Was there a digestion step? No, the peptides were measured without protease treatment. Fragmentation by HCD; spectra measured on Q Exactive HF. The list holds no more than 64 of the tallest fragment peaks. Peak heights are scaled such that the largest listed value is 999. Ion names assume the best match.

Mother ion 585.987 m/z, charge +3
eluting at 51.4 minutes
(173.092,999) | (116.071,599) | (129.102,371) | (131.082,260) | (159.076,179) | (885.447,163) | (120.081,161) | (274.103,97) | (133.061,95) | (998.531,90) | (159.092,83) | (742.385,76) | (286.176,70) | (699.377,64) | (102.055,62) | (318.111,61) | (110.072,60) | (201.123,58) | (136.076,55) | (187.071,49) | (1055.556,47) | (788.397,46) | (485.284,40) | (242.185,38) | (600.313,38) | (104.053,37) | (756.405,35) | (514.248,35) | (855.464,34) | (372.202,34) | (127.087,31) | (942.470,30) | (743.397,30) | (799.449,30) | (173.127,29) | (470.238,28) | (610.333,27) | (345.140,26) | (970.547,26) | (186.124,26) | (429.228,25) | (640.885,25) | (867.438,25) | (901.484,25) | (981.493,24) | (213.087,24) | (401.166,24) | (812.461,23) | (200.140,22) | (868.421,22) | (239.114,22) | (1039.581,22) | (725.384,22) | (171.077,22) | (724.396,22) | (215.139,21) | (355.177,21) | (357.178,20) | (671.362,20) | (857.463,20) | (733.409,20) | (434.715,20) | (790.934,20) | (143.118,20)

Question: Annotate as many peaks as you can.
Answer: 133.061 = y1, 470.238 = y4, 742.385 = y7, 855.464 = y8, 1039.581 = y10, 640.885 = y12^2, 799.449 = y15^2, 159.076 = b2, 274.103 = b3, 345.140 = b4, 788.397 = b8, 901.484 = b9, 812.461 = b16^2, 733.409 = y14-NH3^2, 790.934 = y15-NH3^2, 131.082 = a2, 318.111 = int(DAM), 104.053 = immonium M, 110.072 = immonium H

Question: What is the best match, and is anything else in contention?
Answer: SADAMLKALLGSKHTVN
Confidence: almost certain

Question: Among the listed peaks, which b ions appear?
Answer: b2, b3, b4, b8, b9 and b16.